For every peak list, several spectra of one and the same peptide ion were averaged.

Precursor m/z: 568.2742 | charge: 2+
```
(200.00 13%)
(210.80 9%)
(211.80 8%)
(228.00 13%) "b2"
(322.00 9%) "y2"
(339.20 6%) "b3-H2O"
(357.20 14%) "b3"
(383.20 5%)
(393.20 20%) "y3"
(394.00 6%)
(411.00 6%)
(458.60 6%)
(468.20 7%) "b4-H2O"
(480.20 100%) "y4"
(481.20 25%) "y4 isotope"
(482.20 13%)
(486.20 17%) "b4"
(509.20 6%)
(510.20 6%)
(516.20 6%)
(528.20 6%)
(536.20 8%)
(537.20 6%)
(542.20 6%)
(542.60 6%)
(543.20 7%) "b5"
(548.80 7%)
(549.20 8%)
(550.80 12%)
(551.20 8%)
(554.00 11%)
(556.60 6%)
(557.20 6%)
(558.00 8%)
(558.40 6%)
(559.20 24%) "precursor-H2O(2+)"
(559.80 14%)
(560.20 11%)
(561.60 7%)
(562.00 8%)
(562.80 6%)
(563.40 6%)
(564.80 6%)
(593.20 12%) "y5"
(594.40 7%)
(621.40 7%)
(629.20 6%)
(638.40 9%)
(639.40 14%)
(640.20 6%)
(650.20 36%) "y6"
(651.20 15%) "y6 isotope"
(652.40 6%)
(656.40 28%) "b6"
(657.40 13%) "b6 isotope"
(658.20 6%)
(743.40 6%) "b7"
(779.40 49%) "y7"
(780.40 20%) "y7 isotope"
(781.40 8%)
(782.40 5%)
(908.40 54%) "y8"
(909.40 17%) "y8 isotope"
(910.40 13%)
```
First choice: NLEEGISAM[Oxidation]R
Conf.: confident, 99%
Close rivals: none
Modifications: oxidation on M9 | Theoretical neutral mass: 1134.5339 Da | Bond coverage: 7 of 9 | Order not shown by the fragments: N1-L2, M9-R10

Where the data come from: The origin of the sample is Danio rerio. The fragments were produced by CID. Fragment m/z values are accurate only to about 0.5.